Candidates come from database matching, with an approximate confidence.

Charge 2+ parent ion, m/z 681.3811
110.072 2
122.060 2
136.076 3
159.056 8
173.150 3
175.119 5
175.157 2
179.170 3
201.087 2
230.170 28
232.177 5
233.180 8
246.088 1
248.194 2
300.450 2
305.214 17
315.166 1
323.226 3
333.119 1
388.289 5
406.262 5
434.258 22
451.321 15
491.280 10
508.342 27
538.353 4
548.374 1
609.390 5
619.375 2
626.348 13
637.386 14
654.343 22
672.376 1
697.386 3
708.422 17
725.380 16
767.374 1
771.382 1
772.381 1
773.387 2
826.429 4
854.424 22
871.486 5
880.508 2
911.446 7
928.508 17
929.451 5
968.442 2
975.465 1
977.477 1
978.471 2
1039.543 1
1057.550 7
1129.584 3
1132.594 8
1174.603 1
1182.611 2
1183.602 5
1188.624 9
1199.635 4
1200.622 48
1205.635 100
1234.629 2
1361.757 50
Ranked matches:
1) (+304.21)-EGYAEGK(+304.21) [99%]
Formula: C48[13C]14H98N10[15N]4O19; Theoretical neutral mass: 1360.7484 Da; Error: -0.5 ppm; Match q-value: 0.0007; Protein: Peptidyl-prolyl cis-trans isomerase FKBP7 (FKBP7, Q9Y680); Position in protein: 122-128; Residues whose order the peaks leave open: none
Ions assigned:
immonium Y: 136.076
tag ion: 305.214
a1: 406.262
b1: 434.258
y1: 451.321
b2: 491.280
y2: 508.342
y3-18: 619.375
a3: 626.348
y3: 637.386
b3: 654.343
precursor-18^2+: 672.376
a4: 697.386
y4: 708.422
b4: 725.380
a5: 826.429
b5: 854.424
y5: 871.486
b6: 911.446
y6: 928.508
precursor: 1361.757

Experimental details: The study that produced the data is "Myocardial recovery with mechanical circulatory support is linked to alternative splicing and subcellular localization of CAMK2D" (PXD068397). Source species: Homo sapiens. Protease for the digest: trypsin. Measured on Q Exactive HF-X. Fragment m/z values are singly charged equivalents where a charge could be assigned, and as recorded otherwise.